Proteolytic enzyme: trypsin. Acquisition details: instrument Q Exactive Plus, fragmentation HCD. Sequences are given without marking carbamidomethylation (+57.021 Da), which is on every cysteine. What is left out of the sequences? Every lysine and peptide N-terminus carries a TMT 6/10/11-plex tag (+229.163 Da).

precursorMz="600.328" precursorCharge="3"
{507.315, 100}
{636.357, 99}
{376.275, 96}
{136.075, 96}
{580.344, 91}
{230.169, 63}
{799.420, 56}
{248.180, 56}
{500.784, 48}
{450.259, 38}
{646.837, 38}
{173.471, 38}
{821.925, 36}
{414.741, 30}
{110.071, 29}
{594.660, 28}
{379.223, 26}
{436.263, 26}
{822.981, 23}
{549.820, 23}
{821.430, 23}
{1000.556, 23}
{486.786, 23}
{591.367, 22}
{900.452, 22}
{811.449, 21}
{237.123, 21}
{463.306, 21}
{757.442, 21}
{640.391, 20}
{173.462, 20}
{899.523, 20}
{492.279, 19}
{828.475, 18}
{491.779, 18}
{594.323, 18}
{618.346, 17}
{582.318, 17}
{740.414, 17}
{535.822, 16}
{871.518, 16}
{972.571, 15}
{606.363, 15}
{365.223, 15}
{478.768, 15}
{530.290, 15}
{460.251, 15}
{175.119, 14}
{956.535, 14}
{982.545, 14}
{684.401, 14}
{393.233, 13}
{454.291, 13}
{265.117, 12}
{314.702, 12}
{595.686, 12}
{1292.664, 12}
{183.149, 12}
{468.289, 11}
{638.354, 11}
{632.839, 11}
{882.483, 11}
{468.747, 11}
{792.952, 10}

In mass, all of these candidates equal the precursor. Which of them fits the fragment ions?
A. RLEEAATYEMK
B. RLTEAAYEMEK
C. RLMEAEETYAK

RLEEAATYEMK, option A. Match counts for b and y ions: 15 for A, 6 for B and 1 for C.

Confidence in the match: almost certain, 99%
Fragment ions: y1 at 376.275; y2 at 507.315; y3 at 636.357; y4 at 799.420; b3 2+ at 314.702; b4 at 757.442; b4 2+ at 379.223; b5 at 828.475; b5 2+ at 414.741; b6 2+ at 450.259; b7 at 1000.556; b7 2+ at 500.784; b8 2+ at 582.318; b9 at 1292.664; b9 2+ at 646.837; y3-H2O at 618.346; b4-NH3 at 740.414; b5-NH3 at 811.449; b6-NH3 at 882.483; b7-H2O at 982.545; b7-H2O 2+ at 491.779; a7 at 972.571; prec-H2O 3+ at 594.323; internal TY-CO at 237.123; internal TY at 265.117; imm(Y) at 136.075; cleaved tag at 230.169; b7-H2O 2+ 13C at 492.279; prec-H2O 3+ 13C at 594.660